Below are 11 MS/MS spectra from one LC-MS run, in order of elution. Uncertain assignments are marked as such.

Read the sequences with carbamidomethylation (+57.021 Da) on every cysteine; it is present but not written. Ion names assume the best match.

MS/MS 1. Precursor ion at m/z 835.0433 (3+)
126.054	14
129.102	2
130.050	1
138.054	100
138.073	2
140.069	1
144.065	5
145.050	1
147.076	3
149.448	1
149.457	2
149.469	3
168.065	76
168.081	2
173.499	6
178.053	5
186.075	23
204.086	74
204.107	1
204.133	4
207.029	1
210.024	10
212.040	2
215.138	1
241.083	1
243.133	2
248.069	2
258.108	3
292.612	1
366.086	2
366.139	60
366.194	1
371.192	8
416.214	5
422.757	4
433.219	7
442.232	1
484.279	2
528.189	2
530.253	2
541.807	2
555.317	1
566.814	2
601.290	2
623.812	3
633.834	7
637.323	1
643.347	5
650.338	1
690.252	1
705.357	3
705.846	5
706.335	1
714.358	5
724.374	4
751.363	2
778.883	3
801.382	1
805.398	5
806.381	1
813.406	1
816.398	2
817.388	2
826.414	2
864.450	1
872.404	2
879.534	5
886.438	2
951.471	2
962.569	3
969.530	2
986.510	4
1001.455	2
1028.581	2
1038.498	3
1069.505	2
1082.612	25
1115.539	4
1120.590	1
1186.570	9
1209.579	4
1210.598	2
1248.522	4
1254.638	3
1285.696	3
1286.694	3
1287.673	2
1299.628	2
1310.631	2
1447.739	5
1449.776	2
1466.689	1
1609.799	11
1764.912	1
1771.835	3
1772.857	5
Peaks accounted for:
138.054  HexNAc fragment
144.065  HexNAc fragment
168.065  HexNAc-2H2O
186.075  HexNAc-H2O
204.086  HexNAc
241.083  b2-17
258.108  b2
366.139  HexHexNAc
371.192  b3
442.232  b4
528.189  Hex2HexNAc
724.374  b7-18
805.398  Y2^2+
886.438  Y3^2+
1609.799  Y2
1771.835  Y3
Best candidate: EQLASVN[Glycan:HexNAc4Hex3]SSIR with an M+1 precursor
Estimated probability: 0.90
Formula: C99H168N20O54 | Matched intensity: 60% | Taxon: Mus musculus

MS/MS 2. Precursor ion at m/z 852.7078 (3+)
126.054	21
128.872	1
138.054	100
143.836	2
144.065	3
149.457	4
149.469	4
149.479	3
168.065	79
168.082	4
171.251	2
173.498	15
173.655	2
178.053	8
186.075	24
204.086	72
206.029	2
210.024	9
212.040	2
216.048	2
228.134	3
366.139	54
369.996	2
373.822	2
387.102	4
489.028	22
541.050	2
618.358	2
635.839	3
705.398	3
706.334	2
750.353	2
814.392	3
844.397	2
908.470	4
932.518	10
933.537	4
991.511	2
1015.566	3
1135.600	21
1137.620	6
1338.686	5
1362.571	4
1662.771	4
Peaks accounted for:
138.054  HexNAc fragment
144.065  HexNAc fragment
168.065  HexNAc-2H2O
186.075  HexNAc-H2O
204.086  HexNAc
228.134  b2
366.139  HexHexNAc
618.358  y5
705.398  y6
932.518  Y0
1135.600  Y1
1338.686  Y2
1662.771  Y4
Best candidate: N[Glycan:HexNAc4Hex5]LSVQMLK with an M+1 precursor
Estimated probability: 0.90
Formula: C102H175N15O57S | Matched intensity: 72% | Taxon: Mus musculus

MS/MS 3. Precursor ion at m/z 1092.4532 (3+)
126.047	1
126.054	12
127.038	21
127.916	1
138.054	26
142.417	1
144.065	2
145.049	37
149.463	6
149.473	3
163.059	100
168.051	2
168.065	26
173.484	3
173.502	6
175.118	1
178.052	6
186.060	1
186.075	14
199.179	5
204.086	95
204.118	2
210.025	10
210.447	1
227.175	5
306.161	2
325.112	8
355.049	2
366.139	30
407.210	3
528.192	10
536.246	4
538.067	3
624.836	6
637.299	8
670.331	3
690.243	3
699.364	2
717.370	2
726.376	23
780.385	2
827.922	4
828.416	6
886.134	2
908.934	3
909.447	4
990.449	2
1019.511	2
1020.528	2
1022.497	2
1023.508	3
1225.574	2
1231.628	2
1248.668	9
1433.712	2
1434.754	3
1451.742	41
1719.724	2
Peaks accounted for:
138.054  HexNAc fragment
144.065  HexNAc fragment
168.065  HexNAc-2H2O
175.118  y1
186.075  HexNAc-H2O
199.179  a2
204.086  HexNAc
227.175  b2
306.161  y2
366.139  HexHexNAc
407.210  y3
528.192  Hex2HexNAc
536.246  y4
624.836  Y0^2+
637.299  y5
726.376  Y1^2+
827.922  Y2^2+
828.416  Y2^2+ M+1
908.934  Y3^2+
1022.497  y9
1248.668  Y0
1451.742  Y1
Best candidate: LIASN[Glycan:HexNAc2Hex10]ITETMR
Estimated probability: 0.90
Formula: C128H219N17O78S | Precursor mass error: -1.1 ppm | Matched intensity: 55% | Taxon: Mus musculus

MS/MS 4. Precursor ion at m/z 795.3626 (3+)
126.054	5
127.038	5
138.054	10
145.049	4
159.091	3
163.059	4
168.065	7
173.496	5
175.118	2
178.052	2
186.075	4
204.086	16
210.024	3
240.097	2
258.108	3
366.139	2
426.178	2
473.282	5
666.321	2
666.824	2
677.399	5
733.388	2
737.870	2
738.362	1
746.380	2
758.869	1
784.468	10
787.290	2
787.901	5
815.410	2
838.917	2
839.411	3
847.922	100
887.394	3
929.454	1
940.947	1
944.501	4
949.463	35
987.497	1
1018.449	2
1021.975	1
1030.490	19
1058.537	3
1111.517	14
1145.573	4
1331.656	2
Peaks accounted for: none made
Best candidate: unassigned

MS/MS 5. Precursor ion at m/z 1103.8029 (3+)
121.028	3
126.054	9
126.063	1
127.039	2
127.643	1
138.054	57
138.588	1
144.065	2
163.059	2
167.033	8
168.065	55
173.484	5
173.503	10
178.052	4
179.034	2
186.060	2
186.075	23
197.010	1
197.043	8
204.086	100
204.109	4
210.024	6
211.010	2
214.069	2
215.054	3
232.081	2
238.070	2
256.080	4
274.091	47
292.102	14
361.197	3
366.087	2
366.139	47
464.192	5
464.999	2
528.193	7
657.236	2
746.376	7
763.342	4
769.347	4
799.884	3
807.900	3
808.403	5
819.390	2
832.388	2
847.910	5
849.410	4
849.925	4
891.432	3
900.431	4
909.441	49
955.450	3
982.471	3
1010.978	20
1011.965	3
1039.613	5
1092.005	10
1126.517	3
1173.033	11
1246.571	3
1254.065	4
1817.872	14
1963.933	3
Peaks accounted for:
138.054  HexNAc fragment
138.588  y2^2+
144.065  HexNAc fragment
168.065  HexNAc-2H2O
186.075  HexNAc-H2O
204.086  HexNAc
274.091  NeuAc-H2O
292.102  NeuAc
366.139  HexHexNAc
464.192  b3
528.193  Hex2HexNAc
657.236  HexHexNAcNeuAc
763.342  b6
807.900  Y0^2+
808.403  Y0^2+ M+1
909.441  Y1^2+
982.471  Y1+Fuc^2+
1010.978  Y2^2+
1092.005  Y3^2+
1126.517  b9
1173.033  Y4^2+
1254.065  Y5^2+
1817.872  Y1
1963.933  Y1+Fuc
Best candidate: YYHGELSYLN[Glycan:HexNAc3Hex4Fuc1NeuAc1]VTR
Estimated probability: 0.90
Formula: C139H213N23O69 | Precursor mass error: +0.1 ppm | Matched intensity: 77%

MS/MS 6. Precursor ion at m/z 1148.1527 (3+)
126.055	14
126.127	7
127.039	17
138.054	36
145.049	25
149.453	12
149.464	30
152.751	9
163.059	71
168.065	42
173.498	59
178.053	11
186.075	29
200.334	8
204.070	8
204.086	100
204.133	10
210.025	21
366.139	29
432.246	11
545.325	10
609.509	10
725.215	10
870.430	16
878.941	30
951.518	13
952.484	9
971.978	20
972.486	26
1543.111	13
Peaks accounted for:
138.054  HexNAc fragment
168.065  HexNAc-2H2O
186.075  HexNAc-H2O
204.086  HexNAc
204.133  y2
366.139  HexHexNAc
432.246  y4
545.325  y5
870.430  Y0^2+
951.518  y9
971.978  Y1^2+
972.486  Y1^2+ M+1
Best candidate: VISNNCTSYGVLDIGK, carrying an N-glycan of composition HexNAc2Hex8 (+1702.581 Da) at an undetermined site
Estimated probability: 0.90

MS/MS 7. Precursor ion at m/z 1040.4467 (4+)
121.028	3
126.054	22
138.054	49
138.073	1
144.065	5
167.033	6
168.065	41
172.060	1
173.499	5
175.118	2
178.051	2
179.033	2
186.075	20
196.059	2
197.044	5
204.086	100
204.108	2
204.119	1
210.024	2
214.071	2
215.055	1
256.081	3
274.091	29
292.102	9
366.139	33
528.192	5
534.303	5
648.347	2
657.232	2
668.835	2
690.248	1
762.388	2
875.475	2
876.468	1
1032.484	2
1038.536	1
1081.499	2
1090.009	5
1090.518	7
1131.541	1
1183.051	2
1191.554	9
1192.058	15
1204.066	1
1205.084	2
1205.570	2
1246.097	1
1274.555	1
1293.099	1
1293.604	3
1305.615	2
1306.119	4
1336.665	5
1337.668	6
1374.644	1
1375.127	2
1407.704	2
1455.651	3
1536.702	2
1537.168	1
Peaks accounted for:
138.054  HexNAc fragment
144.065  HexNAc fragment
168.065  HexNAc-2H2O
175.118  y1
186.075  HexNAc-H2O
204.086  HexNAc
274.091  NeuAc-H2O
292.102  NeuAc
366.139  HexHexNAc
528.192  Hex2HexNAc
534.303  y4
648.347  y5
657.232  HexHexNAcNeuAc
668.835  y11^2+
762.388  y6
875.475  y7
1032.484  y18-18^2+
1038.536  y8
1081.499  y19-17^2+
1090.009  y19^2+
1090.518  y19^2+ M+1
1204.066  Y0^2+
1305.615  Y1^2+
1306.119  Y1^2+ M+1
1336.665  y11
1337.668  y11 M+1
1407.704  y12
Best candidate: LDPPCTN[Glycan:HexNAc4Hex4NeuAc1]TTAPSNYLNNPYVR
Estimated probability: 0.90
Formula: C171H268N34O83S | Precursor mass error: +1.5 ppm | Matched intensity: 76% | Taxon: Mus musculus

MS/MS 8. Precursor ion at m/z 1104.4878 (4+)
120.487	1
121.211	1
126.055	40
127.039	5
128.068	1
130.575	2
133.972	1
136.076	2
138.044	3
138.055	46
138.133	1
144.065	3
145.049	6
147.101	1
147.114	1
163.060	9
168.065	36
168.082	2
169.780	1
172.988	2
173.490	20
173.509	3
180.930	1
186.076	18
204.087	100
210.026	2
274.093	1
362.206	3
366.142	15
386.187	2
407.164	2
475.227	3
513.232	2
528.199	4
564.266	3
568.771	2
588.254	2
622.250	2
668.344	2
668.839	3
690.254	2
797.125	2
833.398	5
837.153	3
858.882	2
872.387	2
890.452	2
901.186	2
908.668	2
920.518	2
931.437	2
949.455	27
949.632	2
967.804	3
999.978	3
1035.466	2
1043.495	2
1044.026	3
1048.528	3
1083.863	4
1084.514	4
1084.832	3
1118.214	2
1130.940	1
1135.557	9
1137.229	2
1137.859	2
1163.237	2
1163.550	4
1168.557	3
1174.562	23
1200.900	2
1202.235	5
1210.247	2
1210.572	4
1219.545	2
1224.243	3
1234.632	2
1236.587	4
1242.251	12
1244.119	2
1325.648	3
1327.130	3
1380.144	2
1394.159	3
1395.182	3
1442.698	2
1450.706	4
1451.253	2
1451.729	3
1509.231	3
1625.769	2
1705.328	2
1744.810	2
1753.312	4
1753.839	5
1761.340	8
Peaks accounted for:
136.076  Y immonium
138.055  HexNAc fragment
144.065  HexNAc fragment
147.114  y1
168.065  HexNAc-2H2O
186.076  HexNAc-H2O
204.087  HexNAc
362.206  y3
366.142  HexHexNAc
386.187  int(PCK)
475.227  y8^2+
528.199  Hex2HexNAc
564.266  y5
588.254  int(PCKSD)
622.250  b6
668.344  y12^2+
668.839  y12^2+ M+1
833.398  y15^2+
872.387  b8
931.437  y8-18
949.455  y8
999.978  y18^2+
1035.466  b9
1043.495  y19^2+
1048.528  y9
1135.557  y10
1163.550  y22-17^2+
1174.562  Y0^3+
1234.632  y11
1242.251  Y1^3+
1327.130  b26-17^2+
1394.159  y26^2+
1450.706  y13
1761.340  Y0^2+
Best candidate: N[Glycan:HexNAc2Hex3]GTSFDIHYGSGSLSGYLSQDTVSVPCKSDQSK with an M+1 precursor
Estimated probability: 0.90
Formula: C183H285N43O81S | Matched intensity: 62%

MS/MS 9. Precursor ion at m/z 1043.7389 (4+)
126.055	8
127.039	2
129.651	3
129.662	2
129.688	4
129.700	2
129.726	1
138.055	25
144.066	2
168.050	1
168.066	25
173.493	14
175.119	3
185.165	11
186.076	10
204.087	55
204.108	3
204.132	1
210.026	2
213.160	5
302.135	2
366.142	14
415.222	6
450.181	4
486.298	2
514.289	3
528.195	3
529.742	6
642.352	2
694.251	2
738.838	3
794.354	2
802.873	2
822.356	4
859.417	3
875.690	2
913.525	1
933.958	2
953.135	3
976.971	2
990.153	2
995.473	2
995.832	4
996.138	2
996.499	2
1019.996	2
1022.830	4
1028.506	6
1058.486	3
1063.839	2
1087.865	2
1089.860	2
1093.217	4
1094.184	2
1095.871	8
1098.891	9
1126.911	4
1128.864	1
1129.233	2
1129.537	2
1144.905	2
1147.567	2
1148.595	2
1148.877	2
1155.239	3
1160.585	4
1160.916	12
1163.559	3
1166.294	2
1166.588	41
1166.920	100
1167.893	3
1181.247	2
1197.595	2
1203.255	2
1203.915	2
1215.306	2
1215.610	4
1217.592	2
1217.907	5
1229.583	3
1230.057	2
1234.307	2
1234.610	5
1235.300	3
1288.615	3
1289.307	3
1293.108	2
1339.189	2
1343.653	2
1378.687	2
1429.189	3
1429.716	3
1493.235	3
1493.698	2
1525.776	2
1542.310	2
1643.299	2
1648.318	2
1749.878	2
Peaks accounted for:
138.055  HexNAc fragment
144.066  HexNAc fragment
168.066  HexNAc-2H2O
175.119  y1
185.165  a2
186.076  HexNAc-H2O
204.087  HexNAc
213.160  b2
302.135  int(VSD)
366.142  HexHexNAc
415.222  b4
450.181  y3
486.298  a5
514.289  b5
528.195  Hex2HexNAc
529.742  y8^2+
642.352  b6
694.251  y5
738.838  y12^2+
794.354  y13-17^2+
802.873  y13^2+
822.356  y6
859.417  y14^2+
1058.486  y8
1098.891  Y0^3+
1166.588  Y1^3+
1166.920  Y1^3+ M+1
Best candidate: LVSDVQTAVKTNSSFIQGFVDHVKEDCDR plus an N-glycan near 876 Da; its composition is open, taking the precursor as the M+1 isotope peak
Estimated probability: 0.90

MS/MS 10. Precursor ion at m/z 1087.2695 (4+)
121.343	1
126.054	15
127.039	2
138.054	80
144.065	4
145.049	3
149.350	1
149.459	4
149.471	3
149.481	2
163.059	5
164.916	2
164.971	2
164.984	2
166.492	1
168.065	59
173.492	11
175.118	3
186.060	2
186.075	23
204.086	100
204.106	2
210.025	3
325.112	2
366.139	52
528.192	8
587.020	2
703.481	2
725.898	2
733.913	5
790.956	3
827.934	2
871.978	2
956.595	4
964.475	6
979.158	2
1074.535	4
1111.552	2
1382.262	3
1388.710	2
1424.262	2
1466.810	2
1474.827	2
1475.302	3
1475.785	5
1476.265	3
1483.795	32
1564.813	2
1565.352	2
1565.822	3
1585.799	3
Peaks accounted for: none made
Best candidate: no peptide assigned

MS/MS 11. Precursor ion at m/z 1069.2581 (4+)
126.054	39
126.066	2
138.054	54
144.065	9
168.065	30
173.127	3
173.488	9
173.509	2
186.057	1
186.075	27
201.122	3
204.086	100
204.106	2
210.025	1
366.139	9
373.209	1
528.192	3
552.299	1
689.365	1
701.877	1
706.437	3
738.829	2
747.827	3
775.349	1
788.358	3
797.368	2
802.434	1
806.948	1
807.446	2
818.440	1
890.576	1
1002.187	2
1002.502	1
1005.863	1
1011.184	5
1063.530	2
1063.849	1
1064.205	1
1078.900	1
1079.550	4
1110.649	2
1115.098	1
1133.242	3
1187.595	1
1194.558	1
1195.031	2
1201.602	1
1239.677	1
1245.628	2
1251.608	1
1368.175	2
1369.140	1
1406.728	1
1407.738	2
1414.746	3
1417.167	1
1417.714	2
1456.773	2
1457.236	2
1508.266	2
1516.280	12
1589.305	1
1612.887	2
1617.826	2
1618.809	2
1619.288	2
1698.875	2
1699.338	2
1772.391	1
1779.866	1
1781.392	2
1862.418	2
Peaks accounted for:
138.054  HexNAc fragment
144.065  HexNAc fragment
168.065  HexNAc-2H2O
173.127  a2
186.075  HexNAc-H2O
201.122  b2
204.086  HexNAc
366.139  HexHexNAc
528.192  Hex2HexNAc
552.299  y4
689.365  y5
701.877  y11^2+
802.434  y6
1011.184  Y1^3+
1078.900  Y2^3+
1414.746  Y0^2+
1516.280  Y1^2+
1589.305  Y1+Fuc^2+
1617.826  Y2^2+
1698.875  Y3^2+
1779.866  Y4^2+
Best candidate: TVVTEAGNLLKDN[Glycan:HexNAc4Hex3Fuc1]ATQEEILHYLEK with an M+1 precursor
Estimated probability: 0.90
Formula: C180H294N36O82 | Matched intensity: 67% | Taxon: Mus musculus

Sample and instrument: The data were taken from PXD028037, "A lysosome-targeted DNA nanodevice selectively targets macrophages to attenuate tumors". Sample species: Mus musculus. The protease here was trypsin. The peptide ions were fragmented by HCD; the mass spectrometer was Orbitrap Fusion Lumos.